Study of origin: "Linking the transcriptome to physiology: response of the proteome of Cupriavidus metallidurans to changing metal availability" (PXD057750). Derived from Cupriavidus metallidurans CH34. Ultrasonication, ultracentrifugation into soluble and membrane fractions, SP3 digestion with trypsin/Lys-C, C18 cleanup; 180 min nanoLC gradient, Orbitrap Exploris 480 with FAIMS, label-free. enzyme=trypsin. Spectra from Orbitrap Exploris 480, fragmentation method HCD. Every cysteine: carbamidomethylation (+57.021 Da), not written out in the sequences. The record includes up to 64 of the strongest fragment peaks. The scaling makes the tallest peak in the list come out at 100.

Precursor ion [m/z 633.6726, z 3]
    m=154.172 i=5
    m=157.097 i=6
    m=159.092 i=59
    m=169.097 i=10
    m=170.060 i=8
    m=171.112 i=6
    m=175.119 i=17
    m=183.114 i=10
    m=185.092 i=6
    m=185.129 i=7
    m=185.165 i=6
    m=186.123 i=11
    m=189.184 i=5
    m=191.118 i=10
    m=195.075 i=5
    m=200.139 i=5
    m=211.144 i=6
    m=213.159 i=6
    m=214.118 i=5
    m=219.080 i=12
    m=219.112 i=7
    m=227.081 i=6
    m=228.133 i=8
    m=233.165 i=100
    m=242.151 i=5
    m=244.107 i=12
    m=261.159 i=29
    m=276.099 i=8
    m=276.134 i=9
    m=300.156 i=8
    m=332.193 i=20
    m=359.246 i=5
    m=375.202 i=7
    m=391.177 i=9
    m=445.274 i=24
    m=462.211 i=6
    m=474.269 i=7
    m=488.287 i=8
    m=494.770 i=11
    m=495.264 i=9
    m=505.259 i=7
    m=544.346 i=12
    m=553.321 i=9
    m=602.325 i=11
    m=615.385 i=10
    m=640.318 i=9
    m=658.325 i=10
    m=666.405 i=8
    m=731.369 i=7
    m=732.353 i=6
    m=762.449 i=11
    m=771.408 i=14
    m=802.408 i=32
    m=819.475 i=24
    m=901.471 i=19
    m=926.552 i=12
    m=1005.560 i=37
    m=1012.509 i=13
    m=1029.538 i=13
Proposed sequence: M(+15.99)AGLPATLVQVAEQDALR
Posterior probability: 99%
PTMs: oxidation on M1
Molecular formula: C81H139N23O27S
Calculated mass: 1897.9931 Da
Protein: Esterase/lipase/thioesterase (llpE, Q1LDP6)
Precursor neutral mass: 1897.996 Da
Stretches of unproven order: M1-A2, L4-T7, A16-L17
Fragment assignments:
  802.408 y7
  901.471 y8
  175.119 y1
  771.408 b8
  1012.509 y9-NH3
  1029.538 y9
  219.080 b2
  602.325 y5
  658.325 b7
  640.318 b7-H2O
  276.099 b3
  300.156 int(VAE)
  474.269 y4
  731.369 y6
  359.246 y3
  242.151 int(AGL)
Probably mixed in: FIWGFAVIANK (2+), giving b2 261.159, y3 332.193, y4 445.274, y5 544.346, y6 615.385, y7 762.449, y8 819.475, b9 1005.560